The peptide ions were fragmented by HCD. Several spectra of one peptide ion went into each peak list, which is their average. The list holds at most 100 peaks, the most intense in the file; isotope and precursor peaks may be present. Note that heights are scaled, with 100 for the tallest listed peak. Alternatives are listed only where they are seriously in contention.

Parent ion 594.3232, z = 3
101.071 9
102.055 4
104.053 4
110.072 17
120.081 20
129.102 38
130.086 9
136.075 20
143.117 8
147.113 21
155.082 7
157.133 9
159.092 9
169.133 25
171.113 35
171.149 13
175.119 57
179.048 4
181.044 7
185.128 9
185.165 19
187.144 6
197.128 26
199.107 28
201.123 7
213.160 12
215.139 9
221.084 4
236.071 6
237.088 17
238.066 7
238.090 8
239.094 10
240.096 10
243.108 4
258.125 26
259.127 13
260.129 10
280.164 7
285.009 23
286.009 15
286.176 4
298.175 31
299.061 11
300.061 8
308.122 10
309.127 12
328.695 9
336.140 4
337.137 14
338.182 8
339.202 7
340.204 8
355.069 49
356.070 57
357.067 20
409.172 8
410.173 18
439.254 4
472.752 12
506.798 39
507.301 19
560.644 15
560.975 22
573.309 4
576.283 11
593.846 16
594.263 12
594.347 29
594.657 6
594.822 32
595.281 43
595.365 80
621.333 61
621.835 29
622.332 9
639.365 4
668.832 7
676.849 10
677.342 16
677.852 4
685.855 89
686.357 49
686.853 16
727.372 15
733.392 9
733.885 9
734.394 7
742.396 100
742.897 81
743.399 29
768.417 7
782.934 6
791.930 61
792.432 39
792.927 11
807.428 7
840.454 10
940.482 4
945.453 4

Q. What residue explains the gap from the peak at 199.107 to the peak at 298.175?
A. With a residue mass of 99.068, valine (V) matches the gap of 99.068.

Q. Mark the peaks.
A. 102.055 imm(E), 169.133 int PV-28, 171.113 a2, 175.119 y1, 185.165 int VI-28, 197.128 int PV, 199.107 b2, 213.160 int VI, 298.175 b3, 328.695 y5^2, 439.254 int PVIE, 506.798 y8^2, 507.301 y8^2 M+1, 560.644 y15^3, 560.975 y15^3 M+1, 621.333 y11^2, 621.835 y11^2 M+1, 622.332 y11^2 M+2, 676.849 y12-18^2, 677.342 y12-17^2, 677.852 y12-17^2 M+1, 685.855 y12^2, 686.357 y12^2 M+1, 686.853 y12^2 M+2, 733.392 y13-18^2, 733.885 y13-17^2, 734.394 y13-17^2 M+1, 742.396 y13^2, 742.897 y13^2 M+1, 743.399 y13^2 M+2, 791.930 y14^2, 792.432 y14^2 M+1, 792.927 y14^2 M+2, 840.454 y15^2

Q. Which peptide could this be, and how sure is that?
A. TPVIEGGDVKEPLRDR (0.99)